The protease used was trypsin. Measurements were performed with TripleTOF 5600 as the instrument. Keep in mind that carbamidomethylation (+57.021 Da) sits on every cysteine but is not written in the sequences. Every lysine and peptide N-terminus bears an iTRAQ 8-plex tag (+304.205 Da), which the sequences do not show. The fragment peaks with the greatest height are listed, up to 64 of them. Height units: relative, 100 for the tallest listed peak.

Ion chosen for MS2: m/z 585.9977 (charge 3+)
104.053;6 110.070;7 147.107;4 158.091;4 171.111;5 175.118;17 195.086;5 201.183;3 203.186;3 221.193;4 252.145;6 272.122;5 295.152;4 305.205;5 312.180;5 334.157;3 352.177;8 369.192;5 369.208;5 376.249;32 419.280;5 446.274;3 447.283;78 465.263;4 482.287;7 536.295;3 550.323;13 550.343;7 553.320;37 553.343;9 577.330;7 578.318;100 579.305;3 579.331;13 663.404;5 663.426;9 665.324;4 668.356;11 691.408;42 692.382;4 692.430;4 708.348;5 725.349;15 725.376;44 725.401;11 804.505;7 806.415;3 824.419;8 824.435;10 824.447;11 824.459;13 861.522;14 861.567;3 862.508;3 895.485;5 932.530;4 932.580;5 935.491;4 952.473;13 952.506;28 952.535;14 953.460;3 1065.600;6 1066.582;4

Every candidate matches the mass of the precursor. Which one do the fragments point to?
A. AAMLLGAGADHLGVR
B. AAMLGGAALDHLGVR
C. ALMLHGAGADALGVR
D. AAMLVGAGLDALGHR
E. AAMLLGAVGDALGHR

E, which is AAMLLGAVGDALGHR. Matched fragment ions of the b and y series: 11 for A, 6 for B, 2 for C, 11 for D and 17 for E.

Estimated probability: 99%
Peaks accounted for: [(104.053, "imm(M)"), (110.070, "imm(H)"), (158.091, "y1-NH3+"), (175.118, "y1+"), (295.152, "y2-NH3+"), (312.180, "y2+"), (352.177, "y3-NH3+"), (369.192, "y3+"), (376.249, "b1+"), (447.283, "b2+"), (465.263, "y4-NH3+"), (482.287, "y4+"), (536.295, "y5-NH3+"), (550.323, "a3+"), (553.320, "y5+"), (578.318, "b3+"), (668.356, "y6+"), (691.408, "b4+"), (708.348, "y7-NH3+"), (725.376, "y7+"), (804.505, "b5+"), (806.415, "y8-H2O+"), (824.435, "y8+"), (861.522, "b6+"), (895.485, "y9+"), (935.491, "y10-NH3+"), (952.506, "y10+"), (1065.600, "y11+")]